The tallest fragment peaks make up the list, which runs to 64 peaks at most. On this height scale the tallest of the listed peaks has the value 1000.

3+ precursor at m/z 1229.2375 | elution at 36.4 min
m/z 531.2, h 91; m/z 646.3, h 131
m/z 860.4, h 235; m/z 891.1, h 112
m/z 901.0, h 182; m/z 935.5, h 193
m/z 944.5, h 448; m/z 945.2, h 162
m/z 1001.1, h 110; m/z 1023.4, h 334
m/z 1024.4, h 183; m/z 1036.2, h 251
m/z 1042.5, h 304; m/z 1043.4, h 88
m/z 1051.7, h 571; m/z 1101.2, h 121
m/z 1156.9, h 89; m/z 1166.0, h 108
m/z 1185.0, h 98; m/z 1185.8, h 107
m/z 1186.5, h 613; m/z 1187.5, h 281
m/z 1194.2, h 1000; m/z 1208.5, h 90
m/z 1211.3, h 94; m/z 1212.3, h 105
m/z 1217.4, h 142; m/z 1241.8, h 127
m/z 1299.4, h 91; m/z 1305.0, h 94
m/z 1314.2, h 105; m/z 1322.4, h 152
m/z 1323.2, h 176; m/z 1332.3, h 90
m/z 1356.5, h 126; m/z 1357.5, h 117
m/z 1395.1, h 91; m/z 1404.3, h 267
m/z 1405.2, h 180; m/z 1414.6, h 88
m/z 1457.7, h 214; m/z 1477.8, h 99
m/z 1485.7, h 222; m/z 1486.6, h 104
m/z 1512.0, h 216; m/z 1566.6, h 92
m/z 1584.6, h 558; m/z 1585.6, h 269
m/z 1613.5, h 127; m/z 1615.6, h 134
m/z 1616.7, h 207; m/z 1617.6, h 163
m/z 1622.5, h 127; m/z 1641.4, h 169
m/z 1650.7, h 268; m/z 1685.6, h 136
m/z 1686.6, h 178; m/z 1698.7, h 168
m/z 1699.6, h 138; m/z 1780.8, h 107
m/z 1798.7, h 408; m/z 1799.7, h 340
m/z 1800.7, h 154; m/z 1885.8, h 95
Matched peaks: 531.2 is y5, 646.3 is y6 +D, 860.4 is y8 +TL, 1023.4 is y9 +Y, 1186.5 is y10 +Y, 1457.7 is y13 +GTI, 1615.6 is y15 +GT, 901.0 is y17^2+ +NA, 944.5 is y18^2+ +S, 1001.1 is y19^2+ +L, 1051.7 is y20^2+ +T, 1101.2 is y21^2+ +V, 1166.0 is y22^2+ +E, 1404.3 is y26^2+, 1622.5 is y30^2+, 1042.5 is b9, 1356.5 is b12 +GEQ, 1584.6 is b14 +EV, 1685.6 is b15 +T, 1798.7 is b16 +L, 1885.8 is b17 +S, 1036.2 is b19^2+ +NA, 1194.2 is b23^2+, 1332.3 is b25^2+ +IY, 1650.7 is b31^2+, 935.5 is y18-18^2+, 1395.1 is y26-18^2+, 1566.6 is b14-18, 1780.8 is b16-18, 1185.0 is b23-18^2+, 1641.4 is b31-18^2+, 1698.7 is b32-18^2+, 1485.7 is y27^2+ or b13, 1686.6 is y16 or y31^2+, 1043.4 is b9 M+1, 1187.5 is y10 M+1, 1357.5 is b12 M+1, 1585.6 is b14 M+1, 1799.7 is b16 M+1
Match: ISLESGEYYGEQEVTLSNAGTGTIYYTLDGSDPR
Estimated confidence: almost certain, 99%
Calculated mass: 3684.6955 Da
Matched intensity: 74%
Protein's organism: Eubacterium limosum

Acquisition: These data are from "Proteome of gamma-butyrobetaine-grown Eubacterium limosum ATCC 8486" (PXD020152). The sample was sourced from Eubacterium limosum. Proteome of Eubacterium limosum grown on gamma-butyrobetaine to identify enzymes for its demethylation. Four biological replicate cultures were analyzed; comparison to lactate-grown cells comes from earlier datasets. The sample: strain: ATCC 8486; genome: CP019962.1; material: cells; treatment: gamma-butyrobetaine as growth substrate; dose: 50 mM; medium: defined anaerobic low salt medium. The digesting enzyme was trypsin. Which instrument? Orbitrap Fusion. Expect fragment mass errors of up to 0.5 m/z.